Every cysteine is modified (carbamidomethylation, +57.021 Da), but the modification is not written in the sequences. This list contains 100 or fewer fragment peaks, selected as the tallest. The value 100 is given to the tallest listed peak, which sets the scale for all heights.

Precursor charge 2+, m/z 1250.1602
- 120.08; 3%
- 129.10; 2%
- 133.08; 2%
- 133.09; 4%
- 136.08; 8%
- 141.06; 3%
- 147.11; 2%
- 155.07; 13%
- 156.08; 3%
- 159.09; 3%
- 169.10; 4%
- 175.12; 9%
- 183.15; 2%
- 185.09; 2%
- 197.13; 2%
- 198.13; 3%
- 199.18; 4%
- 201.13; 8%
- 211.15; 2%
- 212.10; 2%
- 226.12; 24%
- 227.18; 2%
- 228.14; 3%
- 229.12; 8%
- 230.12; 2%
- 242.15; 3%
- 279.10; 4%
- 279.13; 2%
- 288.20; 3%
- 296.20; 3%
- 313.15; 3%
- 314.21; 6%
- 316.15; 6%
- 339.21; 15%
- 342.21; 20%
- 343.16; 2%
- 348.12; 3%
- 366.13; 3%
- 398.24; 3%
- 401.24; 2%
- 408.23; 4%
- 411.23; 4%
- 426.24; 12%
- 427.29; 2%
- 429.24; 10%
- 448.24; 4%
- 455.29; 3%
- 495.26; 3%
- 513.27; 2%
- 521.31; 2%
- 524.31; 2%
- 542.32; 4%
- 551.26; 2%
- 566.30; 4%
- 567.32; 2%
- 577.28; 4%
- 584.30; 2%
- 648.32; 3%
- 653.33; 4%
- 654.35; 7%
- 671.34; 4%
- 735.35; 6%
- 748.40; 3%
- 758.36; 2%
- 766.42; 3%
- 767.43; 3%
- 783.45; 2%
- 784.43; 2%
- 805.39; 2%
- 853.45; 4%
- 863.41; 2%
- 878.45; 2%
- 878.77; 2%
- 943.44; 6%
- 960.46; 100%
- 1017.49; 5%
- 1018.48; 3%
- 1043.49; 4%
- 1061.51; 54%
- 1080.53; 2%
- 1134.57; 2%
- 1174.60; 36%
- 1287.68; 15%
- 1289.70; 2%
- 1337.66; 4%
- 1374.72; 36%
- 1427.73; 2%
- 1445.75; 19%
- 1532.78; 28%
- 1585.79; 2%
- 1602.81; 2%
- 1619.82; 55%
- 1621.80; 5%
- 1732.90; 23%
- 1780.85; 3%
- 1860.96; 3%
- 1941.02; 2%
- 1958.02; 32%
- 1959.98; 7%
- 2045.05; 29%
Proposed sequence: LDIISPQLSSASLLTPQSAECLR, 99%
Modified residues: only the fixed ones; Cleavages seen: 21 of 22; Source protein: Thyroid receptor-interacting protein 11 (TRIP11, Q15643); Measured neutral mass: 2498.306 Da; Stretches of unproven order: L1-D2
Assigned peaks: y1 175.12, SP internal 185.09, PQ-CO internal 198.13, II-CO internal 199.18, a2 201.13, PQ internal 226.12, II internal 227.18, b2 229.12, QL internal 242.15, y2 288.20, SPQ internal 313.15, a3 314.21, PQL internal 339.21, b3 342.21, ISPQ internal 426.24, a4 427.29, DIIS internal 429.24, y3 448.24, b4 455.29, PQLSS internal 513.27, b5-H2O 524.31, b5 542.32, y4 577.28, y5 648.32, y6 735.35, b7 767.43, y7 863.41, y8-NH3 943.44, y8 960.46, y9-H2O 1043.49, y9 1061.51, y10 1174.60, y11 1287.68, y12 1374.72, y13-H2O 1427.73, y13 1445.75, y14 1532.78, y15-NH3 1602.81, y15 1619.82, y16 1732.90, y17 1860.96, y18 1958.02, y19 2045.05

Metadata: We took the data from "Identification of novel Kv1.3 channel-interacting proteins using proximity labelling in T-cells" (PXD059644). Species of origin: Homo sapiens. Sample details: strain: Jurkat clone E6-1; material: cells; medium: RPMI-1640 with 10% FBS. Digestion was done with trypsin. Mass spectrometer used: Q Exactive. Note that fragments of known charge are reported as if singly charged.